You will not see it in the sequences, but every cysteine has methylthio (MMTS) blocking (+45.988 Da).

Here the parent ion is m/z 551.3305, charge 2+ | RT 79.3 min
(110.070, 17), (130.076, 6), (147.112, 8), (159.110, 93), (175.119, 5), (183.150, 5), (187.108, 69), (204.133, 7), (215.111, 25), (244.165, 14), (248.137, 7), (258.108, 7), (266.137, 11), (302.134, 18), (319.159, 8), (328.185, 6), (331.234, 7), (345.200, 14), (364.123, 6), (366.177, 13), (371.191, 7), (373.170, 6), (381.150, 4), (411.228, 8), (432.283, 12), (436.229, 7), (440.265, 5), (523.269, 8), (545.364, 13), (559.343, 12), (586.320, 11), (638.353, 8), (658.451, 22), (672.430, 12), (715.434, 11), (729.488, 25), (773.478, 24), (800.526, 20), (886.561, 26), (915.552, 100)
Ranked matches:
- SVDAALITAIK | 99%
Monoisotopic mass: 1100.6441 Da; Intensity explained: 46%; Cleavages seen: 8 of 10; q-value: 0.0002; Observed mass: 1100.646 Da
Interpreted peaks: 147.112 (y1), 187.108 (b2), 258.108 (internal DAA), 302.134 (b3), 331.234 (y3), 371.191 (internal DAAL), 373.170 (b4), 432.283 (y4), 545.364 (y5), 658.451 (y6), 729.488 (y7), 800.526 (y8), 915.552 (y9)

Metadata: Material from Paramecium triaurelia was analysed. The sample: strain: 51; material: whole cells; time: about 1.5 h before onset of autogamy; extract: anti-FLAG immunoprecipitation. The enzyme used for digestion was trypsin. The instrument in this experiment was LTQ Orbitrap Elite.